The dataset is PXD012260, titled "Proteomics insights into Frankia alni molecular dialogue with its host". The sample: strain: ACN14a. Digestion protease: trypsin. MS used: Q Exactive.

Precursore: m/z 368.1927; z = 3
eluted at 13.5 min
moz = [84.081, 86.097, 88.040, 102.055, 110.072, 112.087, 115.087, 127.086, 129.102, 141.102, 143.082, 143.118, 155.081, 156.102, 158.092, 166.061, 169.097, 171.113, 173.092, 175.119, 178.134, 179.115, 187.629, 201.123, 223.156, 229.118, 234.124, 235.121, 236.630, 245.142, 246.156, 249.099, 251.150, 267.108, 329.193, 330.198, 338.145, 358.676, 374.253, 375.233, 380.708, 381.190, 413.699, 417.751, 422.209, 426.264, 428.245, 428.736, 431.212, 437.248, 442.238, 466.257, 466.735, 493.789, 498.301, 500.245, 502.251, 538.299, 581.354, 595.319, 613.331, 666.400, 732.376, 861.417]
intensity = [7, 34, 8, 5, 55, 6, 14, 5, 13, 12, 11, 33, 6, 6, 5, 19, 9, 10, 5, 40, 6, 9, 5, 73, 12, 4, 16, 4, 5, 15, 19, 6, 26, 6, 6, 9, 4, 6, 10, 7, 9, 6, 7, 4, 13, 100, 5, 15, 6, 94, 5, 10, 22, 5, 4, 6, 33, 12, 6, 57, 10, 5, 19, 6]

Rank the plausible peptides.
VAAEHGYTVR
Est. probability: 99%

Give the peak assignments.
175.119  y1 +R
375.233  y3 +TV
538.299  y4 +Y
595.319  y5 +G
732.376  y6 +H
861.417  y7 +E
431.212  y7++
466.735  y8++ +A
502.251  y9++ +A
171.113  b2 +VA
158.092  y1-NH3
179.115  y3-H2O++
422.209  y7-H2O++
143.118  a2
338.145  internal-AEH
102.055  imm(E)
110.072  imm(H)
112.087  imm(R-NH3)

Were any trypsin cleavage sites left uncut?
The peptide contains none.

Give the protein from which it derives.
Small RNA 2'-O-methyltransferase (FRAAL0279, Q0RTY9), residues 445 to 454.